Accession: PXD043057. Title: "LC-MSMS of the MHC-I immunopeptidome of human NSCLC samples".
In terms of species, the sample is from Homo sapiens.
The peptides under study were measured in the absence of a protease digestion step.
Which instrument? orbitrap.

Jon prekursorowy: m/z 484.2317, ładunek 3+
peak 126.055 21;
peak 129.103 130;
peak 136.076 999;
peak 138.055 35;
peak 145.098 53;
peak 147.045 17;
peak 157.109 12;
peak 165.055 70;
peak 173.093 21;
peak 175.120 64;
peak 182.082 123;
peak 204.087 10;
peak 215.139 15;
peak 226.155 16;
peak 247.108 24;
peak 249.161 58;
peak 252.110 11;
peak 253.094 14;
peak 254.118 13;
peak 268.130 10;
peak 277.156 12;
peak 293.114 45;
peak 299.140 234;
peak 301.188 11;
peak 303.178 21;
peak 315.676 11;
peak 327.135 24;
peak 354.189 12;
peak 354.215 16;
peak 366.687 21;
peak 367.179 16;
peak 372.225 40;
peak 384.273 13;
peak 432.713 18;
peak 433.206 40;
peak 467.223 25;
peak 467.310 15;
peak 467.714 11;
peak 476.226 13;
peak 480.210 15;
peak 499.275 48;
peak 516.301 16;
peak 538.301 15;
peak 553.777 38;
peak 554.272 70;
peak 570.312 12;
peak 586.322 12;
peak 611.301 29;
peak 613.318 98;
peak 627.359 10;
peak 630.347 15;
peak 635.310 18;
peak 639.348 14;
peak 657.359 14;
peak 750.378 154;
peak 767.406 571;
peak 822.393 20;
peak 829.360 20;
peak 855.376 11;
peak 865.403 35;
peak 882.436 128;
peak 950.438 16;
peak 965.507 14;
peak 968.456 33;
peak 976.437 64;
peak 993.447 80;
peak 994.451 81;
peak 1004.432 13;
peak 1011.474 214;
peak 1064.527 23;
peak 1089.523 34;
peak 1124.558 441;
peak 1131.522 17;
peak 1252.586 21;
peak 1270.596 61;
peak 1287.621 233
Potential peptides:
#1 YYIEDHNGRQR | 0.99
Mods: none
Precursor error: -1.1 ppm
Share of listed intensity explained: 74%
Backbone bonds with an ion: 9 of 10
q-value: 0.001
Source protein: Ribosome biogenesis protein BMS1 homolog (BMS1, Q14692)
Peak assignments:
136.076: immonium Y
157.109: y1-H2O
175.120: y1
249.161: internal-YI-CO
252.110: internal-HN
253.094: internal-DH
277.156: internal-YI
299.140: a2
303.178: y2
315.676: y5^2+
327.135: b2
432.713: y7-H2O^2+
433.206: y7-NH3^2+
499.275: y4-NH3
516.301: y4
553.777: y9-H2O^2+
554.272: y9-NH3^2+
613.318: y5-NH3
630.347: y5
635.310: y10-H2O^2+
750.378: y6-NH3
767.406: y6
865.403: y7-NH3
882.436: y7
994.451: y8-NH3
1011.474: y8
1124.558: y9
1270.596: y10-NH3
1287.621: y10